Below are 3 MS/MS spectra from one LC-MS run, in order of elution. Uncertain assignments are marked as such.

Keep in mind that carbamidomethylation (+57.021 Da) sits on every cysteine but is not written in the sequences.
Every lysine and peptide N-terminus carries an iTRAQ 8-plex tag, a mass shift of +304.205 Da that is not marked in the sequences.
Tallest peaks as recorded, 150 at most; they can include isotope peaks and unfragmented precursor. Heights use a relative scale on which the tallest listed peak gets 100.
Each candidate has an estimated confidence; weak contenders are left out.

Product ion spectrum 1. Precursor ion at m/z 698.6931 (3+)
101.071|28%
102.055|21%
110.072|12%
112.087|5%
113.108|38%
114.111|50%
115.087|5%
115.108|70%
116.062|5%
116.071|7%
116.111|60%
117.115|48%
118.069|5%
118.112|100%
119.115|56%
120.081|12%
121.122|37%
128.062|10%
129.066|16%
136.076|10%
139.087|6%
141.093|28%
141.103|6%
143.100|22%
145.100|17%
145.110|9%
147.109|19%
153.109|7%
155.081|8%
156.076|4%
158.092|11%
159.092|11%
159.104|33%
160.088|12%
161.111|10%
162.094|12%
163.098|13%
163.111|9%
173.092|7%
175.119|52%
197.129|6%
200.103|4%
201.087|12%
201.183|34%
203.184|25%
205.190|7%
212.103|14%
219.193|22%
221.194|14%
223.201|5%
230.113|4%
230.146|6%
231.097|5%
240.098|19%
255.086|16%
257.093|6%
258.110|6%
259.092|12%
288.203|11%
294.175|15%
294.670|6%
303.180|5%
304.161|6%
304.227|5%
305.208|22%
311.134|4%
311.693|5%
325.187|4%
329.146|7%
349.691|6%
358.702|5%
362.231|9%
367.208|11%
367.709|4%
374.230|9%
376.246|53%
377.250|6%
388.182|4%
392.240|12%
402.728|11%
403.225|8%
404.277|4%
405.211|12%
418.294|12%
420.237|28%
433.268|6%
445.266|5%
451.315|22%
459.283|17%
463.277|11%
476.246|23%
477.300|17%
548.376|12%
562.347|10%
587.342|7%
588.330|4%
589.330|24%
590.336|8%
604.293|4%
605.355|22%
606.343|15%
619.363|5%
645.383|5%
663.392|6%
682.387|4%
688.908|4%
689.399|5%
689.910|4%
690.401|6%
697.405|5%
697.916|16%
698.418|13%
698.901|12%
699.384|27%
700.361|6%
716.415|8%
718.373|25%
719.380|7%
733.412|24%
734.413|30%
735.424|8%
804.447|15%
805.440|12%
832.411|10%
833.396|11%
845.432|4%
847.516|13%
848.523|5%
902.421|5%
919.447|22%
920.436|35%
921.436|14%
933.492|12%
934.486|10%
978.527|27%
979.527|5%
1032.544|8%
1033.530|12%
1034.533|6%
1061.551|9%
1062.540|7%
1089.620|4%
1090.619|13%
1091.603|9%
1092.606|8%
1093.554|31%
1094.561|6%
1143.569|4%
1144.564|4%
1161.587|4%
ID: ATQQAEQLSNELATER at M+1 - 0.45; alternatively ATQQAEQLSN[Deamidated]ELATER - 0.25; alternatively ATQQAEQ[Deamidated]LSNELATER - 0.15
Marked peaks under the best match: 101.071 (Imm-Q), 102.055 (Imm-E), 112.087 (Imm-R-NH3), 113.108 (reporter ion), 114.111 (reporter ion), 115.108 (reporter ion), 116.111 (reporter ion), 117.115 (reporter ion), 118.112 (reporter ion), 119.115 (reporter ion), 121.122 (reporter ion), 158.092 (y_1-NH3+), 175.119 (y_1+), 230.113 (y_4-NH3++), 304.161 (y_2+), 311.134 (internal-QAE-H2O), 329.146 (internal-QAE), 376.246 (b_1+), 377.250 (b_1+ 13C), 388.182 (y_3-NH3+), 405.211 (y_3+), 459.283 (b_2-H2O+), 476.246 (y_4+), 477.300 (b_2+), 587.342 (b_3-H2O+), 588.330 (b_3-NH3+), 589.330 (y_5+), 590.336 (y_5+ 13C), 605.355 (b_3+), 700.361 (y_6-H2O+), 718.373 (y_6+), 719.380 (y_6+ 13C), 733.412 (b_4+), 734.413 (b_4+ 13C), 804.447 (b_5+), 832.411 (y_7+), 902.421 (y_8-NH3+), 919.447 (y_8+), 933.492 (b_6+), 1061.551 (b_7+), 1143.569 (y_10-NH3+), 1144.564 (y_10-NH3+ 13C)

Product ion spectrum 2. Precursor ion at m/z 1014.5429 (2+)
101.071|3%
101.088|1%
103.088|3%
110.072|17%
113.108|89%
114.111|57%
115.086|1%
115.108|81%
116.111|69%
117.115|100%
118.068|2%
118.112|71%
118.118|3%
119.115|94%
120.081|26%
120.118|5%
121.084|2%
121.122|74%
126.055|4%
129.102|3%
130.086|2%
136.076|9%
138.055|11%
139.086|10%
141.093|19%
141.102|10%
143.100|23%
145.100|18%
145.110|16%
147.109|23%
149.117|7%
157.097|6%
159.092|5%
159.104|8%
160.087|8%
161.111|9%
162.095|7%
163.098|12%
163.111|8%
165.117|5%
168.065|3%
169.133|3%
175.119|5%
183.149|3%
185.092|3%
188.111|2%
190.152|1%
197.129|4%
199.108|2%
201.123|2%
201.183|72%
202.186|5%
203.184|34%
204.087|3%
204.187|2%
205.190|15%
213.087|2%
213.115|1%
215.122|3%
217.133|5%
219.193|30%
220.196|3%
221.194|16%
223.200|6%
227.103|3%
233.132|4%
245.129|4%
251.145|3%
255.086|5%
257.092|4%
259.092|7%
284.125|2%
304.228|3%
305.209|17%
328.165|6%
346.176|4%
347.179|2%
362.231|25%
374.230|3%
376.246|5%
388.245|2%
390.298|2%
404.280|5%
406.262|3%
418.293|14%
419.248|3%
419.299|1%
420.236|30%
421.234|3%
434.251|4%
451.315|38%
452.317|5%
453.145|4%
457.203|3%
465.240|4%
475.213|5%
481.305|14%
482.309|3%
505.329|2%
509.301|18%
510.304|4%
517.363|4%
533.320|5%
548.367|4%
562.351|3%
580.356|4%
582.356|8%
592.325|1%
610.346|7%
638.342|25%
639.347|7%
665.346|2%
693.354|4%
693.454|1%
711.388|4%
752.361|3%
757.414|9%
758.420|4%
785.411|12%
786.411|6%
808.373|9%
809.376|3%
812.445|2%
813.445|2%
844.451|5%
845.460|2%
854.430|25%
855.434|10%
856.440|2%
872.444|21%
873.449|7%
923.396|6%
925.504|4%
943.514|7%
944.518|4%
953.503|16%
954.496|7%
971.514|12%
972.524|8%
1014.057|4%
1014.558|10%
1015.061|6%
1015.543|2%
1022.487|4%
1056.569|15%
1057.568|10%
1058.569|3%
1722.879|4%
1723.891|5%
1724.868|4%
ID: GFEFSVPFTEMK at M+1 - 0.99
Modified residues: only the fixed ones
Order not shown by the fragments: P7-F8
Marked peaks: 113.108 (reporter ion), 114.111 (reporter ion), 115.108 (reporter ion), 116.111 (reporter ion), 117.115 (reporter ion), 118.112 (reporter ion), 118.118 (reporter ion), 119.115 (reporter ion), 120.118 (reporter ion), 121.122 (reporter ion), 305.209 (whole tag), 328.165 (internal-PFT-H2O), 346.176 (internal-PFT), 347.179 (internal-PFT 13C), 362.231 (b_1+), 451.315 (y_1+), 452.317 (y_1+ 13C), 481.305 (a_2+), 482.309 (a_2+ 13C), 509.301 (b_2+), 510.304 (b_2+ 13C), 582.356 (y_2+), 610.346 (a_3+), 638.342 (b_3+), 639.347 (b_3+ 13C), 711.388 (y_3+), 757.414 (a_4+), 758.420 (a_4+ 13C), 785.411 (b_4+), 786.411 (b_4+ 13C), 812.445 (y_4+), 813.445 (y_4+ 13C), 844.451 (a_5+), 845.460 (a_5+ 13C), 854.430 (b_5-H2O+), 855.434 (b_5-H2O+ 13C), 856.440 (b_5-H2O+ 13C2), 872.444 (b_5+), 873.449 (b_5+ 13C), 943.514 (a_6+), 944.518 (a_6+ 13C), 953.503 (b_6-H2O+), 971.514 (b_6+), 972.524 (b_6+ 13C), 1056.569 (y_6+), 1057.568 (y_6+ 13C), 1058.569 (y_6+ 13C2)

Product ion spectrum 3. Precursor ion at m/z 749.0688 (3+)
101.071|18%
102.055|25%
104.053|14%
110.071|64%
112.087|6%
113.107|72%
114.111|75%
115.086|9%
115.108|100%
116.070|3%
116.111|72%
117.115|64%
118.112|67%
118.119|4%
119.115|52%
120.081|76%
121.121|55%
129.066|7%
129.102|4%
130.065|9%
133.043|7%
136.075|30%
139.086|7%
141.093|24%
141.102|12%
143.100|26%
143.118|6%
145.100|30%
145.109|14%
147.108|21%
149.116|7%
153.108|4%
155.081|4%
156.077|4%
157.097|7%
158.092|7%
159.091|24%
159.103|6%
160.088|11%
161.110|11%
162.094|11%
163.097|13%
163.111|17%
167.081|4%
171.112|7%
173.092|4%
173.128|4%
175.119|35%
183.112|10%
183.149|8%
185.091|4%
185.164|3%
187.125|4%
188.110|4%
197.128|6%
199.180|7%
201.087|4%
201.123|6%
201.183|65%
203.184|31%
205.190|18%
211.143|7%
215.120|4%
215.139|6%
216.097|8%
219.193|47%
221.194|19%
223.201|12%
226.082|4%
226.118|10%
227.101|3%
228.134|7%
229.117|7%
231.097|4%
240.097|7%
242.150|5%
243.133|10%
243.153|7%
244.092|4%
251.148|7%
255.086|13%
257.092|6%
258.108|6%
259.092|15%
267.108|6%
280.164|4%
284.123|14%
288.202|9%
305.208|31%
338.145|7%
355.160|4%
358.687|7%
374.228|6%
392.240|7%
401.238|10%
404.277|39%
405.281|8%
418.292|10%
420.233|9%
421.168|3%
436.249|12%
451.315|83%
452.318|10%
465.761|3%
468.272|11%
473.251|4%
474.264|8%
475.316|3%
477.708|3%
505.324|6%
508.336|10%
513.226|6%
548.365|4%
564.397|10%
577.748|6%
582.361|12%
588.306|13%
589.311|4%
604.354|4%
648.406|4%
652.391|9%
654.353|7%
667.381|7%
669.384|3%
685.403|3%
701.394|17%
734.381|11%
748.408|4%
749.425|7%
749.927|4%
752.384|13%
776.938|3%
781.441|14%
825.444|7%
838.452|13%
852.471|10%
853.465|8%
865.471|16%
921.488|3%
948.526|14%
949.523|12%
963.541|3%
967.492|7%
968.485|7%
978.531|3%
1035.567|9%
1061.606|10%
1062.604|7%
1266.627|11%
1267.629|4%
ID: VCSTLLGLEEHLNALDR at M+1 - 0.99
Modified residues: only the fixed ones
Order not shown by the fragments: C2-T4, L8-E9, L15-D16
Marked peaks: 102.055 (Imm-E), 110.071 (Imm-H), 112.087 (Imm-R-NH3), 113.107 (reporter ion), 114.111 (reporter ion), 115.108 (reporter ion), 116.111 (reporter ion), 117.115 (reporter ion), 118.112 (reporter ion), 118.119 (reporter ion), 119.115 (reporter ion), 121.121 (reporter ion), 133.043 (Imm-C(cam)), 158.092 (y_1-NH3+), 175.119 (y_1+), 305.208 (whole tag), 404.277 (b_1+), 405.281 (b_1+ 13C), 474.264 (y_4+), 588.306 (y_5+), 589.311 (y_5+ 13C), 701.394 (y_6+), 734.381 (b_4-H2O+), 752.384 (b_4+), 838.452 (y_7+), 865.471 (b_5+), 921.488 (b_14++), 967.492 (y_8+), 1035.567 (b_7+), 1266.627 (y_11+), 1267.629 (y_11+ 13C)

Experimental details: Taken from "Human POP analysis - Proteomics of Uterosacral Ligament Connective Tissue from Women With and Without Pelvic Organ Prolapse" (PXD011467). Organism(s): Homo sapiens. Conditions of this sample: material: uterosacral ligament connective tissue. Digestion: trypsin. MS used: Q Exactive.